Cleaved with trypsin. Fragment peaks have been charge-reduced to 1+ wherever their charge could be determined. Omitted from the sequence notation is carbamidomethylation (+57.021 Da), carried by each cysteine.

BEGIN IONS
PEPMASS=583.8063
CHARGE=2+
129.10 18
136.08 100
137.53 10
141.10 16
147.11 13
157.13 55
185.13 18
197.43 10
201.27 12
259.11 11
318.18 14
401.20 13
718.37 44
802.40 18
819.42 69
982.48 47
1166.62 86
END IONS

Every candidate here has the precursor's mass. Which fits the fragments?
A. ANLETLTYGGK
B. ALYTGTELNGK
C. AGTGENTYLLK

B
Count the b and y ions that match: 1 for A, 6 for B and 1 for C.

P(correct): 99%
Interpreted peaks: y1-H2O 129.10, immonium Y 136.08, y1 147.11, a2 157.13, b2 185.13, y3 318.18, y8-H2O^2 401.20, y7 718.37, y8-NH3 802.40, y8 819.42, y9 982.48